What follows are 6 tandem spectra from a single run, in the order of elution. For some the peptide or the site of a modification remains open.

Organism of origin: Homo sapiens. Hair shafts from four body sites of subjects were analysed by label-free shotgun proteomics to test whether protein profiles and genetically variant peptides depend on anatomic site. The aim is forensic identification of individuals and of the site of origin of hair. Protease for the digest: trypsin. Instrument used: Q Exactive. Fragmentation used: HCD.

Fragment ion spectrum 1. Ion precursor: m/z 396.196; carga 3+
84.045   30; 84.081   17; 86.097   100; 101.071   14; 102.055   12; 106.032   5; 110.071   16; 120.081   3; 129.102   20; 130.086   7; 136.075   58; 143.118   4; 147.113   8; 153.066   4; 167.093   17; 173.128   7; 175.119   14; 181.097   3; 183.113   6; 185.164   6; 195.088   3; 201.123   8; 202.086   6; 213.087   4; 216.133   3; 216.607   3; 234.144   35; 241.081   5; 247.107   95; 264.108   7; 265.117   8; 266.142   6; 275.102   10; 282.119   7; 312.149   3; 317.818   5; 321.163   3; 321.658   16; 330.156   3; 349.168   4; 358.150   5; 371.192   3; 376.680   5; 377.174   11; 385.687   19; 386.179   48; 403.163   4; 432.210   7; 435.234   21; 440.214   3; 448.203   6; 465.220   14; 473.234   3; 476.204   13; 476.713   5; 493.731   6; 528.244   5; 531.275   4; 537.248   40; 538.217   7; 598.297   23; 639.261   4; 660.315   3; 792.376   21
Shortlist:
  ISGHH(+57.02)YPYR - moderate
Identified fragments: 86.097 (Imm-L/I); 136.075 (Imm-Y); 537.248 (y8++); 598.297 (y4); 435.234 (y3); 792.376 (y5); 110.071 (Imm-H); 175.119 (y1); 465.220 (y6++); 201.123 (b2); 264.108 (int(SGH-H2O)); 282.119 (int(SGH)); 173.128 (a2); 183.113 (b2-H2O); 493.731 (y7++); 376.680 (b6++); 528.244 (y8-H2O++)

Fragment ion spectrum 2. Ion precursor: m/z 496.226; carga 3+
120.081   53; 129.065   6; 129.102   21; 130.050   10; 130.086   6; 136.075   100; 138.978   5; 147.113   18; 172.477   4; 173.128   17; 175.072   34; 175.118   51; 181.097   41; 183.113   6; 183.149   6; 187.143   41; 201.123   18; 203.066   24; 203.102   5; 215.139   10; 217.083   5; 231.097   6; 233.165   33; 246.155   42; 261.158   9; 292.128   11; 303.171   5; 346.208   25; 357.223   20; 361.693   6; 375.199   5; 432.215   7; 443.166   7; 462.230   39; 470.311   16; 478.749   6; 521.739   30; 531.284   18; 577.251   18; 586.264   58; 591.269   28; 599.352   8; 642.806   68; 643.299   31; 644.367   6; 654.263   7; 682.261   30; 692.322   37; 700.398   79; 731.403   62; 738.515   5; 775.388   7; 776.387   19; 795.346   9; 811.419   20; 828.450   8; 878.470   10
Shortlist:
  DSLENTLTESEAR and a sodium ion in place of a proton (+21.982 Da), position not fixed by the fragments - high
Identified fragments: 642.806 (y11++); 586.264 (y10++); 175.118 (y1); 246.155 (y2); 462.230 (y4); 692.322 (y6); 175.072 (a2); 682.261 (b6); 591.269 (y5); 203.066 (b2); 577.251 (y10-H2O++); 795.346 (b7); 375.199 (y3)

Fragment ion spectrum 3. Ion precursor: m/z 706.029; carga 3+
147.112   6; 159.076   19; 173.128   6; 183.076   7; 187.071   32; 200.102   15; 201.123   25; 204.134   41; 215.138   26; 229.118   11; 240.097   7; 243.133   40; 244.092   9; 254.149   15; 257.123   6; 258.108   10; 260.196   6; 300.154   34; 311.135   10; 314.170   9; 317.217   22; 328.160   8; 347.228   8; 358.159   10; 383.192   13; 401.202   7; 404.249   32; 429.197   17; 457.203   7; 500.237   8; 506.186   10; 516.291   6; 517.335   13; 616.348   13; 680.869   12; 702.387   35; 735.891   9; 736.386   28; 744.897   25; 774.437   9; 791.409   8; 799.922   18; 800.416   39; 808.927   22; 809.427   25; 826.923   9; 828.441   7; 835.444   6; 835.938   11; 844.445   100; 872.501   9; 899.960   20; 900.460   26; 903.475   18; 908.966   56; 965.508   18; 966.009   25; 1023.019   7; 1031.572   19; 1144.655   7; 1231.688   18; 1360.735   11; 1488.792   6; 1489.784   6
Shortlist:
  ADLEAQQESLKEEQLSLK(+57.02) - moderate
Identified fragments: 844.445 (y14++); 908.966 (y15++); 204.134 (y1); 243.133 (int(LE)); 800.416 (y13-NH3++); 300.154 (b3); 187.071 (b2); 404.249 (y3); 736.386 (y12-NH3++); 900.460 (y15-NH3++); 215.138 (int(LE-CO)); 201.123 (int(SL)); 966.009 (y16++ 13C); 809.427 (y13++ 13C); 744.897 (y12++); 808.927 (y13++); 317.217 (y2); 899.960 (y15-H2O++); 1031.572 (y8); 159.076 (a2); 1231.688 (y10); 903.475 (y7); 799.922 (y13-H2O++); 965.508 (y16++); 429.197 (b4); 200.102 (int(AQ)); 517.335 (y4); 616.348 (y10++); 680.869 (y11++); 835.938 (y14-NH3++); 229.118 (int(DL)); 1360.735 (y11); 258.108 (int(QE)); 358.159 (int(DLE)); 774.437 (y6); 314.170 (int(LEA)); 735.891 (y12-H2O++); 328.160 (int(AQQ)); 500.237 (b5); 1023.019 (y17++); 457.203 (int(EAQQ)); 1144.655 (y9); 401.202 (a4); 240.097 (int(QE-H2O)); 516.291 (y8++); 1489.784 (y12 13C); 257.123 (int(QQ)); 835.444 (y14-H2O++); 173.128 (int(SL-CO)); 1488.792 (y12)

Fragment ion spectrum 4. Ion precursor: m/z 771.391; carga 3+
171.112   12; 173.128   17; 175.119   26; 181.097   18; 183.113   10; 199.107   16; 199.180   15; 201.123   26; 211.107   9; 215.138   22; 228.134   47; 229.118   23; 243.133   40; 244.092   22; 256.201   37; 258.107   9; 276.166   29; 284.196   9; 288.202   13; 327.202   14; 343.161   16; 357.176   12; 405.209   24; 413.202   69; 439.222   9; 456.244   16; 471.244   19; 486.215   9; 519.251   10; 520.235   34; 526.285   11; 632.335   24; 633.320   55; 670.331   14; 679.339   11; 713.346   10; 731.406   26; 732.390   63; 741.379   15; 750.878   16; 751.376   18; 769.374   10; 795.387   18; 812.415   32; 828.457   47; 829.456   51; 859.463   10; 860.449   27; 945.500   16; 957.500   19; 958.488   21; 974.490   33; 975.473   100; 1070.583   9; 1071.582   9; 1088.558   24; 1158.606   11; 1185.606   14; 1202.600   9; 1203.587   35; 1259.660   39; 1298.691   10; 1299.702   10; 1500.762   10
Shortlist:
  LNVEVDAAPTVDLN(+0.98)QVLN(+0.98)ETR - high
Formula: C98H162N26O38
Share of listed intensity explained: 61%
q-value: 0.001
Identified fragments: 975.473 (y8); 413.202 (int(PTVD)); 732.390 (y6); 633.320 (y5); 228.134 (b2); 1203.587 (y10); 520.235 (y4); 812.415 (b8); 276.166 (y2); 860.449 (y7); 175.119 (y1); 201.123 (int(TV)); 1088.558 (y9); 405.209 (y3); 229.118 (int(VE)); 244.092 (int(N(+0.98)Q)); 751.376 (y13++ 13C); 181.097 (int(PT-H2O)); 795.387 (b8-NH3); 173.128 (int(TV-CO)); 343.161 (int(NVE)); 750.878 (y13++); 199.107 (int(PT)); 456.244 (b4); 741.379 (b7); 327.202 (b3); 357.176 (int(LN(+0.98)Q)); 171.112 (int(PT-CO)); 526.285 (int(PTVDL)); 183.113 (int(TV-H2O)); 1500.762 (y13); 258.107 (int(DAA)); 439.222 (b4-NH3); 211.107 (b2-NH3)

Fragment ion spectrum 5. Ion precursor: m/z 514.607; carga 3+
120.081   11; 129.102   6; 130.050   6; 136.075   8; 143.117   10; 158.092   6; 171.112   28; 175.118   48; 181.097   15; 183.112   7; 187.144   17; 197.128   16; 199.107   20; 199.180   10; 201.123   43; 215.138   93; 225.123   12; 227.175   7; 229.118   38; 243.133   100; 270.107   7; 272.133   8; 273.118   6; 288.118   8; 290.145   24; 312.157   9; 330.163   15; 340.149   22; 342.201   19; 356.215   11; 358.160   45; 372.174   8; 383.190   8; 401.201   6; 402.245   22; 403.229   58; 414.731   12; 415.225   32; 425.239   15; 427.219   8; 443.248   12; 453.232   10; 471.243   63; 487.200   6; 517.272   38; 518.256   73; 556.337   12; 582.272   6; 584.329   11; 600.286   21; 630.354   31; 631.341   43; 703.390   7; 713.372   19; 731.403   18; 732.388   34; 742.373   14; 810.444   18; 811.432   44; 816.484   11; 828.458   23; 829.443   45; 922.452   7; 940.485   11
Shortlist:
  IELDIEPTIDLN(+0.98)R - very high
Formula: C67H112N16O25
Share of listed intensity explained: 72%
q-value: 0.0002
Identified fragments: 243.133 (b2); 215.138 (a2); 518.256 (y4); 471.243 (b4); 403.229 (y3); 175.118 (y1); 358.160 (int(ELD)); 829.443 (y7); 811.432 (y7-H2O); 201.123 (int(LD-CO)); 631.341 (y5); 229.118 (int(LD)); 732.388 (y6); 415.225 (y7++); 171.112 (int(PT-CO)); 290.145 (y2); 340.149 (int(ELD-H2O)); 199.107 (int(PT)); 342.201 (int(LDI)); 713.372 (b6); 181.097 (int(PT-H2O)); 330.163 (int(TID)); 443.248 (a4); 225.123 (b2-H2O); 556.337 (a5); 356.215 (b3); 584.329 (b5); 453.232 (b4-H2O); 312.157 (int(TID-H2O)); 427.219 (int(PTID)); 272.133 (y2-H2O); 273.118 (y2-NH3); 158.092 (y1-NH3)

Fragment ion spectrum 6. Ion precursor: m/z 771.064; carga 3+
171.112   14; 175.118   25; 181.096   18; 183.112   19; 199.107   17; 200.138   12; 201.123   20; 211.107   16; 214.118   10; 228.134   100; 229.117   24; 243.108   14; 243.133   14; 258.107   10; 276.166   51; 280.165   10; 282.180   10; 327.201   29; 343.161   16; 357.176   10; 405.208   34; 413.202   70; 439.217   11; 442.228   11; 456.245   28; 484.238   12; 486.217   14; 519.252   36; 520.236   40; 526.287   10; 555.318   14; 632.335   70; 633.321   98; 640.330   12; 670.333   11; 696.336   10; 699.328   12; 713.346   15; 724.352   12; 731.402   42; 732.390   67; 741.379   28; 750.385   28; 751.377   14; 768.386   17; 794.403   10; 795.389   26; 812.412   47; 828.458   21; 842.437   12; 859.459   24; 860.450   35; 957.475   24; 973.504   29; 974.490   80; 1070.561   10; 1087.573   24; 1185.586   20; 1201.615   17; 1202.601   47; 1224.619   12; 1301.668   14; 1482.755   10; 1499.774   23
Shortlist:
  LNVEVDAAPTVDLNQVLN(+0.98)ETR - low
  LNVEVDAAPTVDLN(+0.98)QVLNETR - very low
  LNVEVDAAPTVDLNQ(+0.98)VLNETR - very low
The site of the modification is ambiguous.
Identified fragments (first sequence): 228.134 (b2); 633.321 (y5); 974.490 (y8); 413.202 (int(PTVD)); 732.390 (y6); 276.166 (y2); 1202.601 (y10); 812.412 (b8); 520.236 (y4); 860.450 (y7); 405.208 (y3); 327.201 (b3); 741.379 (b7); 750.385 (y13++); 456.245 (b4); 795.389 (b8-NH3); 175.118 (y1); 229.117 (int(VE)); 957.475 (y8-NH3); 1087.573 (y9); 1499.774 (y13); 201.123 (int(TV)); 1185.586 (y10-NH3); 183.112 (int(TV-H2O)); 181.096 (int(PT-H2O)); 199.107 (int(PT)); 343.161 (int(NVE)); 211.107 (b2-NH3); 555.318 (b5); 171.112 (int(PT-CO)); 243.108 (int(NQ)); 1301.668 (y11); 200.138 (a2); 1224.619 (b12); 640.330 (int(PTVDLN)); 842.437 (y7-H2O); 724.352 (b7-NH3); 670.333 (b6); 442.228 (int(NVEV)); 439.217 (b4-NH3); 258.107 (int(DAA)); 794.403 (b8-H2O); 214.118 (int(NV)); 1070.561 (y9-NH3); 357.176 (int(VDAA)); 1482.755 (y13-NH3); 526.287 (int(PTVDL))